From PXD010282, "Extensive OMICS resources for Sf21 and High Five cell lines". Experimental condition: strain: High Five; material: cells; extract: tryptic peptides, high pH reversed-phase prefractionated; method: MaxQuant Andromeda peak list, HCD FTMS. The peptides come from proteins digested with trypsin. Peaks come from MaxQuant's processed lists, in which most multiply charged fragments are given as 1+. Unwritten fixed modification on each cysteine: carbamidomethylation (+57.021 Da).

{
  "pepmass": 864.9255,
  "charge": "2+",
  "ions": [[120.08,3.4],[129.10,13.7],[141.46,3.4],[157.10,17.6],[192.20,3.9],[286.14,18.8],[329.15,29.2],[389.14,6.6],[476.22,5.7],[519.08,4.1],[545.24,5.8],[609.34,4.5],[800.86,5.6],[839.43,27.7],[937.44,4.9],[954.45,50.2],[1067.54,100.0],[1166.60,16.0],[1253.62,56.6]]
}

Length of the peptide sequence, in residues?
Its length is 15 residues.

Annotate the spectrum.
- 609.34: y5
- 839.43: y7 +TE
- 954.45: y8 +D
- 1067.54: y9 +I
- 1166.60: y10 +V
- 1253.62: y11 +S
- 157.10: b1 +[Carbamyl]-L
- 329.15: b3 +GD
- 476.22: b4 +F
- 937.44: y8-NH3
- 545.24: b5-H2O
- 129.10: a1
- 120.08: immonium F

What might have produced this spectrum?
[Carbamyl]-LGDFSVIDTEFSSIR (0.85); else anything else (0.15)

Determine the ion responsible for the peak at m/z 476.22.
The ion b4 gives the peak at m/z 476.22; it corresponds to the first 4 residues (LGDF), charge 1+.

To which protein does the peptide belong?
Heat shock protein beta-1 (A0A5Q0TYY2, Spodoptera frugiperda), residues 14 to 28 (not unique: other genes encoding it, 3).